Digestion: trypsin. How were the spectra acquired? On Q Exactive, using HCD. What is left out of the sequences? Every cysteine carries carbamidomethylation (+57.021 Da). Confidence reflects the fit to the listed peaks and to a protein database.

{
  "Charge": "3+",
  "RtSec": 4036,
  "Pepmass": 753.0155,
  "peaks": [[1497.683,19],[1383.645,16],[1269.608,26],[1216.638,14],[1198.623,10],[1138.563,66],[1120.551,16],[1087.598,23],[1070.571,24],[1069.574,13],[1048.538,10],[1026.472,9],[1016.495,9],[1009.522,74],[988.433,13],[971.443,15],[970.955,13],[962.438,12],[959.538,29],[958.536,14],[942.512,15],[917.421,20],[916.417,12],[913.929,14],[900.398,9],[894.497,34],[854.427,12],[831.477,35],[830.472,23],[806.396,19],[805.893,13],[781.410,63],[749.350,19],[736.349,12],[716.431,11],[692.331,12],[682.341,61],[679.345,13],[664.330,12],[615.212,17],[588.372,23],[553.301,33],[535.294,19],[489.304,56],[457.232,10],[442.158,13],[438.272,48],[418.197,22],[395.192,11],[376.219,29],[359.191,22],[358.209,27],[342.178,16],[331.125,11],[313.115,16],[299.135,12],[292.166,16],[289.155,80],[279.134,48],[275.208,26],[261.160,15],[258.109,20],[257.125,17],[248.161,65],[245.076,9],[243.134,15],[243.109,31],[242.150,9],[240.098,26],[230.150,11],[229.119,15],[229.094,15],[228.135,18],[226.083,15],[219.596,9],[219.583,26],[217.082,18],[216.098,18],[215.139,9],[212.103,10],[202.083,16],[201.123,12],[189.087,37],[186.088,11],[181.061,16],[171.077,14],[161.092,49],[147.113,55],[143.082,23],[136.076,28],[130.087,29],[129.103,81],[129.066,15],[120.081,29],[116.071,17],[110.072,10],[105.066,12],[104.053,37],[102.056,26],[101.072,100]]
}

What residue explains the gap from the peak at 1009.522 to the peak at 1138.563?
The gap is 129.041, which matches glutamine (Q) with deamidation, residue mass 129.043.

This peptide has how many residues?
A total of 19 residues.

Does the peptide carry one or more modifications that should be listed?
Yes. The peptide carries the following: deamidation on Q11.

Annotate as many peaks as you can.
{"147.113": "y1 +K", "275.208": "y2 +K", "438.272": "y3 +Y", "553.301": "y4 +D", "682.341": "y5 +E", "781.410": "y6 +V", "894.497": "y7 +L", "1009.522": "y8 +D", "1138.563": "y9 +Q(+0.98)", "1269.608": "y10 +M", "1383.645": "y11 +N", "692.331": "y11++", "1497.683": "y12 +N", "749.350": "y12++", "805.893": "y13++ +L", "913.929": "y15++ +SE", "970.955": "y16++ +N", "189.087": "b2 +TS", "988.433": "b9", "129.103": "y1-H2O", "130.087": "y1-NH3", "535.294": "y4-H2O", "664.330": "y5-H2O", "1120.551": "y9-H2O", "962.438": "y16-NH3++", "1026.472": "y17-NH3++", "171.077": "b2-H2O", "299.135": "b3-H2O", "161.092": "a2", "289.155": "a3", "201.123": "int DL-CO", "202.083": "int NS", "215.139": "int EL-CO", "216.098": "int SQ", "217.082": "int SE", "228.135": "int LN", "229.094": "int NN", "229.119": "int DL", "243.109": "int QN", "243.134": "int EL", "245.076": "int Q(+0.98)D", "292.166": "int YK", "313.115": "int NSE-H2O", "331.125": "int NSE", "342.178": "int LNN", "457.232": "int Q(+0.98)DLV", "101.072": "imm(Q)", "102.056": "imm(E)", "104.053": "imm(M)", "136.076": "imm(Y)", "806.396": "y13++ isotope"}

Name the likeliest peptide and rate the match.
TSQNSELNNMQ(+0.98)DLVEDYKK
ID confidence: 0.99

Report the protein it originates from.
Keratin, type II cytoskeletal 2 epidermal (KRT2, P35908), residues 248 to 266.

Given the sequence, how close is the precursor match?
The theoretical value, m/z 753.0145, yields a relative error of +1.4 ppm.

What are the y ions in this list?
y1, y2, y3, y4, y5, y6, y7, y8, y9, y10, y11, y12, y13, y15 and y16.